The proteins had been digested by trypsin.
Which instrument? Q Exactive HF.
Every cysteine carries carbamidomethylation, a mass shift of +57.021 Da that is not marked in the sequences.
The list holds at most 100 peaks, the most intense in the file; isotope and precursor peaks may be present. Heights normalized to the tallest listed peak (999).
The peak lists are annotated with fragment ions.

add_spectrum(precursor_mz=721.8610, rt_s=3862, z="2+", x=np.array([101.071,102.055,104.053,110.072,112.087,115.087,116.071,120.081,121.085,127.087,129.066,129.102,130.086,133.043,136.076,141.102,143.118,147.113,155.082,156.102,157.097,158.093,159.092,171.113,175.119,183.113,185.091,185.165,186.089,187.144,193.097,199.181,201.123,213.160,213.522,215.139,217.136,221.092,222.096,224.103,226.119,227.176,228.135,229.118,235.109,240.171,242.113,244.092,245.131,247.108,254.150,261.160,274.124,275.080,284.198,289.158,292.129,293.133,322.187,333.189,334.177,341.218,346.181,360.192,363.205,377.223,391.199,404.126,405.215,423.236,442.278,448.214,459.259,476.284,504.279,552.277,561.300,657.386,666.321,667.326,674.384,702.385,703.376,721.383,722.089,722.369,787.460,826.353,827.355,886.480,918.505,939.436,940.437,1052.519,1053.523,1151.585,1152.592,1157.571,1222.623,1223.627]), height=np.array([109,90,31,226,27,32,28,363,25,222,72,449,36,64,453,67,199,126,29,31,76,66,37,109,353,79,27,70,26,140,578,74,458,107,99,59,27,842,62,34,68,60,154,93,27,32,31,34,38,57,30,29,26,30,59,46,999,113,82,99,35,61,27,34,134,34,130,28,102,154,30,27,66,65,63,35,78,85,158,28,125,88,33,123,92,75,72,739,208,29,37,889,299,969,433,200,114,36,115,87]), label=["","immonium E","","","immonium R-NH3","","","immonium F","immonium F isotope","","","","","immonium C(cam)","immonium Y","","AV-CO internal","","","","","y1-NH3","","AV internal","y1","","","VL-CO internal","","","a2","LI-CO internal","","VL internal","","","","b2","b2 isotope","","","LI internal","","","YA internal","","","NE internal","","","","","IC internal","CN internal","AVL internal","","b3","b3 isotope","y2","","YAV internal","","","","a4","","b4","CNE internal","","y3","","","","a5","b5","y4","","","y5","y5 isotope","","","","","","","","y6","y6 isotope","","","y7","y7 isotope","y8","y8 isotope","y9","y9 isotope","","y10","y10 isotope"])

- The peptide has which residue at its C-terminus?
  Arginine (R)

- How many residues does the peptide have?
  Residues: 12.

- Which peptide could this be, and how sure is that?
  GYAVLICNETFR [99%]

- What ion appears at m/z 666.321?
  Identity of m/z 666.321: y5 - the last 5 residues (NETFR), charge 1+.

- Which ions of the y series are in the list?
  y1, y2, y3, y4, y5, y6, y7, y8, y9 and y10.